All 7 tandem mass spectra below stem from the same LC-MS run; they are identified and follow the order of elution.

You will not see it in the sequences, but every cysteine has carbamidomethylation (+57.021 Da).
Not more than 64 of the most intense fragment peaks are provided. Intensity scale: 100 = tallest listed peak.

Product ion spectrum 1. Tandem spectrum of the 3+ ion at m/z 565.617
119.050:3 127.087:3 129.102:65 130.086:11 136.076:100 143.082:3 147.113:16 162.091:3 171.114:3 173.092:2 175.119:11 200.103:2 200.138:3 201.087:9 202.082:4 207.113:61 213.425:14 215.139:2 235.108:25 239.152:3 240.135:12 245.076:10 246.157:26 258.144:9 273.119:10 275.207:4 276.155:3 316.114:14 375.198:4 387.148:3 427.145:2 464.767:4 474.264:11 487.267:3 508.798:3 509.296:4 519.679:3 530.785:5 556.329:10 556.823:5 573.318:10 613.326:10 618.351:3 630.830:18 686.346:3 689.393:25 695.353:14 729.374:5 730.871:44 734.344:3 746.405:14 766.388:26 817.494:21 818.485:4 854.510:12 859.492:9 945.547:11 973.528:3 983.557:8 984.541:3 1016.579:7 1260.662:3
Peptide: YAAEDEAQKSKVEAR, near certain, 99%
PTMs: none | Monoisotopic mass: 1693.8271 Da | Protein match: Uncharacterized protein (DPMN_156142, A0A9D4FP92) | Position in protein: 608-622 | Neutral mass: 1693.829 Da
Annotation:
119.050 3 ?
127.087 3 ?
129.102 65 ?
130.086 11 ?
136.076 100 imm Y
143.082 3 internal-AA
147.113 16 ?
162.091 3 ?
171.114 3 ?
173.092 2 internal-AE-CO
175.119 11 y(1)
200.103 2 internal-AQ
200.138 3 ?
201.087 9 internal-AE
202.082 4 ?
207.113 61 a(2)
213.425 14 ?
215.139 2 ?
235.108 25 b(2)
239.152 3 ?
240.135 12 ?
245.076 10 internal-ED
246.157 26 y(2)
258.144 9 ?
273.119 10 ?
275.207 4 ?
276.155 3 ?
316.114 14 internal-AED
375.198 4 y(3)
387.148 3 internal-AAED
427.145 2 ?
464.767 4 y(8)-NH3^2
474.264 11 y(4)
487.267 3 ?
508.798 3 y(9)^2
509.296 4 y(9)^2 M+1
519.679 3 ?
530.785 5 ?
556.329 10 ?
556.823 5 ?
573.318 10 y(10)^2
613.326 10 ?
618.351 3 ?
630.830 18 y(11)^2
686.346 3 y(12)-H2O^2
689.393 25 y(6)
695.353 14 y(12)^2
729.374 5 ?
730.871 44 y(13)^2
734.344 3 ?
746.405 14 ?
766.388 26 y(14)^2
817.494 21 y(7)
818.485 4 ?
854.510 12 ?
859.492 9 ?
945.547 11 y(8)
973.528 3 ?
983.557 8 ?
984.541 3 ?
1016.579 7 y(9)
1260.662 3 y(11)

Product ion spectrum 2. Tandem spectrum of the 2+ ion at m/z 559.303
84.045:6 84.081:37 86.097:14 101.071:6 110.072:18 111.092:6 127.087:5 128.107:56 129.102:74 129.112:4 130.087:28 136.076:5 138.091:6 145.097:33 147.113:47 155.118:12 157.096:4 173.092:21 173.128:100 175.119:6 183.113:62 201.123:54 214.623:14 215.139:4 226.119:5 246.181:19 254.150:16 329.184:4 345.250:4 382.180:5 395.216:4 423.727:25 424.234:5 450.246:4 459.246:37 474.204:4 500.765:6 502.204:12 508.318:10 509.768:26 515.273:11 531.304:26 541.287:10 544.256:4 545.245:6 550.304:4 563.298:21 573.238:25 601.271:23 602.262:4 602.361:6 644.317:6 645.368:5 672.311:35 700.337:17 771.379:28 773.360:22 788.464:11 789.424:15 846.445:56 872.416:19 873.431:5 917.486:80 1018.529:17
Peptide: VTAGGSHYVVK, near certain, 99%
PTMs: none | Monoisotopic mass: 1116.5928 Da | Protein match: Uncharacterized protein (DPMN_037776, A0A9D4RML7) | Position in protein: 72-82 | Neutral mass: 1116.591 Da
Annotation:
84.045 6 ?
84.081 37 imm K-NH3
86.097 14 ?
101.071 6 ?
110.072 18 imm H
111.092 6 ?
127.087 5 ?
128.107 56 ?
129.102 74 y(1)-H2O
129.112 4 ?
130.087 28 y(1)-NH3
136.076 5 imm Y
138.091 6 ?
145.097 33 internal-TA-CO
147.113 47 y(1)
155.118 12 ?
157.096 4 ?
173.092 21 internal-TA
173.128 100 a(2)
175.119 6 ?
183.113 62 b(2)-H2O
201.123 54 b(2)
214.623 14 ?
215.139 4 ?
226.119 5 ?
246.181 19 y(2)
254.150 16 b(3)-H2O
329.184 4 b(4)
345.250 4 y(3)
382.180 5 ?
395.216 4 y(7)^2
423.727 25 y(8)^2
424.234 5 ?
450.246 4 ?
459.246 37 y(9)^2
474.204 4 ?
500.765 6 y(10)-H2O^2
502.204 12 ?
508.318 10 y(4)
509.768 26 y(10)^2
515.273 11 ?
531.304 26 ?
541.287 10 ?
544.256 4 ?
545.245 6 ?
550.304 4 precursor-H2O^2
563.298 21 ?
573.238 25 ?
601.271 23 ?
602.262 4 ?
602.361 6 ?
644.317 6 ?
645.368 5 y(5)
672.311 35 ?
700.337 17 ?
771.379 28 ?
773.360 22 b(8)
788.464 11 ?
789.424 15 y(7)
846.445 56 y(8)
872.416 19 ?
873.431 5 ?
917.486 80 y(9)
1018.529 17 y(10)

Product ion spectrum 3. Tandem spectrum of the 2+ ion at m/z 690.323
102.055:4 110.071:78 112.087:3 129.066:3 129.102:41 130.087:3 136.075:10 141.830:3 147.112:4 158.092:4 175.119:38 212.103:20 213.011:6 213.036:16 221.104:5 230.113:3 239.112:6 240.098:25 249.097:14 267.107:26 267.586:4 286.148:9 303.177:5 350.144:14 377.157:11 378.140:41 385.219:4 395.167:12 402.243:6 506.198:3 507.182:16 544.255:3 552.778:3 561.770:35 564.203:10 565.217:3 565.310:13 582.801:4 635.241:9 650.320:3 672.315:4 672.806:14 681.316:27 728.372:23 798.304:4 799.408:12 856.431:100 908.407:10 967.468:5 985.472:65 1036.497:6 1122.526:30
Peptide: QEHEGAYYVQR, near certain, 99%
PTMs: none | Monoisotopic mass: 1378.6266 Da | Protein match: Pyruvate kinase (DPMN_181123, A0A9D4I507) | Position in protein: 61-71 | Neutral mass: 1378.631 Da
Annotation:
102.055 4 imm E
110.071 78 imm H
112.087 3 imm R-NH3
129.066 3 internal-GA
129.102 41 ?
130.087 3 ?
136.075 10 imm Y
141.830 3 ?
147.112 4 ?
158.092 4 y(1)-NH3
175.119 38 y(1)
212.103 20 ?
213.011 6 ?
213.036 16 ?
221.104 5 ?
230.113 3 a(2)
239.112 6 internal-EH-CO
240.098 25 b(2)-H2O
249.097 14 internal-EH-H2O
267.107 26 internal-EH
267.586 4 ?
286.148 9 y(2)-NH3
303.177 5 y(2)
350.144 14 ?
377.157 11 b(3)-H2O
378.140 41 b(3)-NH3
385.219 4 y(3)-NH3
395.167 12 b(3)
402.243 6 y(3)
506.198 3 b(4)-H2O
507.182 16 b(4)-NH3
544.255 3 ?
552.778 3 ?
561.770 35 y(9)^2
564.203 10 b(5)-NH3
565.217 3 ?
565.310 13 y(4)
582.801 4 ?
635.241 9 b(6)-NH3
650.320 3 ?
672.315 4 ?
672.806 14 ?
681.316 27 precursor-H2O^2
728.372 23 y(5)
798.304 4 b(7)-NH3
799.408 12 y(6)
856.431 100 y(7)
908.407 10 ?
967.468 5 y(8)-H2O
985.472 65 y(8)
1036.497 6 ?
1122.526 30 y(9)

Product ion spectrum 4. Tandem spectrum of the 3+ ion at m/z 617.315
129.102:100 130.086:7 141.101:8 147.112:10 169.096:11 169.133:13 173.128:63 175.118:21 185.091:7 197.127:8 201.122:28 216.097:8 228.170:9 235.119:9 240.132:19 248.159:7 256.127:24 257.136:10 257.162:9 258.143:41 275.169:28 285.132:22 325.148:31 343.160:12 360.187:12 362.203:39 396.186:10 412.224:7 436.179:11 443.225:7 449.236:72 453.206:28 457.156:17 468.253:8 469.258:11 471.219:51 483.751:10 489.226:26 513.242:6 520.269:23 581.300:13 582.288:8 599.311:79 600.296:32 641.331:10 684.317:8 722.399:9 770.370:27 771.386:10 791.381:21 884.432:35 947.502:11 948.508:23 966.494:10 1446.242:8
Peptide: TVVKPDEDPVETQHQK, very likely, 90%
PTMs: none | Monoisotopic mass: 1848.9218 Da | Protein match: DNA-directed RNA polymerase subunit beta (DPMN_167038, A0A9D4EY13) | Position in protein: 134-149 | Neutral mass: 1848.923 Da
Annotation:
129.102 100 y(1)-H2O
130.086 7 y(1)-NH3
141.101 8 ?
147.112 10 y(1)
169.096 11 ?
169.133 13 ?
173.128 63 a(2)
175.118 21 ?
185.091 7 ?
197.127 8 ?
201.122 28 b(2)
216.097 8 ?
228.170 9 ?
235.119 9 ?
240.132 19 ?
248.159 7 ?
256.127 24 ?
257.136 10 ?
257.162 9 ?
258.143 41 y(2)-NH3
275.169 28 y(2)
285.132 22 ?
325.148 31 ?
343.160 12 ?
360.187 12 ?
362.203 39 ?
396.186 10 ?
412.224 7 y(3)
436.179 11 ?
443.225 7 ?
449.236 72 ?
453.206 28 ?
457.156 17 internal-PDED
468.253 8 ?
469.258 11 ?
471.219 51 ?
483.751 10 y(8)^2
489.226 26 ?
513.242 6 ?
520.269 23 ?
581.300 13 ?
582.288 8 ?
599.311 79 ?
600.296 32 ?
641.331 10 y(5)
684.317 8 ?
722.399 9 ?
770.370 27 y(6)
771.386 10 ?
791.381 21 ?
884.432 35 b(8)
947.502 11 ?
948.508 23 ?
966.494 10 y(8)
1446.242 8 ?

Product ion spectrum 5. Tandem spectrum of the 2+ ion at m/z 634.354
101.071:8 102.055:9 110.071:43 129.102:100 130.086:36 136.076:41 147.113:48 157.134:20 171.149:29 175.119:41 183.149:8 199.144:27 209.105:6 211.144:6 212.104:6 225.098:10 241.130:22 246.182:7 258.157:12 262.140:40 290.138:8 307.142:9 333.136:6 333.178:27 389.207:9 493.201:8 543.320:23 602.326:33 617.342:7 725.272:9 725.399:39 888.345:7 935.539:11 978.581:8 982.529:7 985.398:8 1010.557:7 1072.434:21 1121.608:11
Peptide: TRPIQEPLADK, near certain, 99%
PTMs: none | Monoisotopic mass: 1266.6932 Da | Protein match: DH domain-containing protein (DPMN_124233, A0A9D4JS03) | Position in protein: 216-226 | Neutral mass: 1266.693 Da
Annotation:
101.071 8 imm Q
102.055 9 imm E
110.071 43 ?
129.102 100 y(1)-H2O
130.086 36 y(1)-NH3
136.076 41 ?
147.113 48 y(1)
157.134 20 ?
171.149 29 ?
175.119 41 ?
183.149 8 ?
199.144 27 ?
209.105 6 ?
211.144 6 ?
212.104 6 ?
225.098 10 ?
241.130 22 b(2)-NH3
246.182 7 ?
258.157 12 b(2)
262.140 40 y(2)
290.138 8 ?
307.142 9 ?
333.136 6 ?
333.178 27 y(3)
389.207 9 ?
493.201 8 ?
543.320 23 y(5)
602.326 33 ?
617.342 7 ?
725.272 9 ?
725.399 39 b(6)
888.345 7 ?
935.539 11 b(8)
978.581 8 ?
982.529 7 ?
985.398 8 ?
1010.557 7 y(9)
1072.434 21 ?
1121.608 11 b(10)

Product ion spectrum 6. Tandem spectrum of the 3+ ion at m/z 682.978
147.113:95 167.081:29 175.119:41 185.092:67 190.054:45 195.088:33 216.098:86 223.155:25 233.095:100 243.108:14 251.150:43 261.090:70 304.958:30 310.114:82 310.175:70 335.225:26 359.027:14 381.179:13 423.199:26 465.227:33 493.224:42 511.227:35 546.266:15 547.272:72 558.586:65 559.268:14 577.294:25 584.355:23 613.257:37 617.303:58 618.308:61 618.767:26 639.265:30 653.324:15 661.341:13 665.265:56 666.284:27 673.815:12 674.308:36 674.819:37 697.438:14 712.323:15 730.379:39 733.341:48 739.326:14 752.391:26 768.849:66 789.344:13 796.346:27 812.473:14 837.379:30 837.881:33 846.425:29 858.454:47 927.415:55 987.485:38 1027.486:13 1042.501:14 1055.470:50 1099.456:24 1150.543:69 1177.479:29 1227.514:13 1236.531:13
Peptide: EMLHGDPDREDVTNQYK, very likely, 90%
PTMs: none | Monoisotopic mass: 2045.9113 Da | Neutral mass: 2045.912 Da
Annotation:
147.113 95 y(1)
167.081 29 ?
175.119 41 ?
185.092 67 ?
190.054 45 ?
195.088 33 ?
216.098 86 ?
223.155 25 ?
233.095 100 a(2)
243.108 14 ?
251.150 43 ?
261.090 70 b(2)
304.958 30 ?
310.114 82 internal-HGD
310.175 70 y(2)
335.225 26 ?
359.027 14 ?
381.179 13 ?
423.199 26 internal-LHGD
465.227 33 ?
493.224 42 b(4)-H2O
511.227 35 b(4)
546.266 15 ?
547.272 72 ?
558.586 65 y(14)^3
559.268 14 ?
577.294 25 ?
584.355 23 ?
613.257 37 internal-PDRED
617.303 58 ?
618.308 61 ?
618.767 26 ?
639.265 30 b(11)-H2O^2
653.324 15 y(5)
661.341 13 ?
665.265 56 b(6)-H2O
666.284 27 ?
673.815 12 y(11)-H2O^2
674.308 36 y(11)-NH3^2
674.819 37 ?
697.438 14 ?
712.323 15 internal-PDREDV
730.379 39 ?
733.341 48 ?
739.326 14 b(13)-H2O^2
752.391 26 y(6)
768.849 66 y(13)^2
789.344 13 ?
796.346 27 b(14)-H2O^2
812.473 14 ?
837.379 30 y(14)^2
837.881 33 y(14)^2 M+1
846.425 29 ?
858.454 47 ?
927.415 55 ?
987.485 38 ?
1027.486 13 ?
1042.501 14 ?
1055.470 50 ?
1099.456 24 ?
1150.543 69 ?
1177.479 29 ?
1227.514 13 ?
1236.531 13 ?

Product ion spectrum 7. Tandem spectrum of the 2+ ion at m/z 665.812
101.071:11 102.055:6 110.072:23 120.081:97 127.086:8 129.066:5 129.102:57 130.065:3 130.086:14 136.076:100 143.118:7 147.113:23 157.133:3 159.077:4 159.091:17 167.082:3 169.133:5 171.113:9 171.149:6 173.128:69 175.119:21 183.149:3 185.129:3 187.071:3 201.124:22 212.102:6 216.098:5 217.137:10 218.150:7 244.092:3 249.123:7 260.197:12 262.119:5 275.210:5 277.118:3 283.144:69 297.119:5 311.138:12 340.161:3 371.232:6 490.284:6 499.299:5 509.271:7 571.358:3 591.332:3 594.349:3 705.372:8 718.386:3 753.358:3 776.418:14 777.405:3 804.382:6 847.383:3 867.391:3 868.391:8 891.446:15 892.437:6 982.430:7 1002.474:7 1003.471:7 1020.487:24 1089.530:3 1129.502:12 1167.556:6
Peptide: YFEDANTTELK, near certain, 99%
PTMs: none | Monoisotopic mass: 1329.6089 Da | Protein match: PCI domain-containing protein (DPMN_026575, A0A9D4LRE2) | Position in protein: 210-220 | Neutral mass: 1329.609 Da
Annotation:
101.071 11 ?
102.055 6 imm E
110.072 23 ?
120.081 97 imm F
127.086 8 ?
129.066 5 ?
129.102 57 y(1)-H2O
130.065 3 ?
130.086 14 y(1)-NH3
136.076 100 imm Y
143.118 7 ?
147.113 23 y(1)
157.133 3 ?
159.077 4 internal-DA-CO
159.091 17 ?
167.082 3 ?
169.133 5 ?
171.113 9 ?
171.149 6 ?
173.128 69 ?
175.119 21 ?
183.149 3 ?
185.129 3 ?
187.071 3 internal-DA
201.124 22 ?
212.102 6 ?
216.098 5 internal-NT
217.137 10 ?
218.150 7 ?
244.092 3 ?
249.123 7 internal-FE-CO
260.197 12 y(2)
262.119 5 ?
275.210 5 ?
277.118 3 internal-FE
283.144 69 a(2)
297.119 5 ?
311.138 12 b(2)
340.161 3 ?
371.232 6 y(3)-H2O
490.284 6 y(4)
499.299 5 ?
509.271 7 ?
571.358 3 ?
591.332 3 y(5)
594.349 3 ?
705.372 8 y(6)
718.386 3 ?
753.358 3 ?
776.418 14 y(7)
777.405 3 ?
804.382 6 ?
847.383 3 ?
867.391 3 ?
868.391 8 ?
891.446 15 y(8)
892.437 6 ?
982.430 7 ?
1002.474 7 y(9)-H2O
1003.471 7 y(9)-NH3
1020.487 24 y(9)
1089.530 3 ?
1129.502 12 ?
1167.556 6 y(10)

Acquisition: Sample: Dreissena polymorpha. The peptides result from digestion with trypsin. What were the spectra measured on? Q Exactive.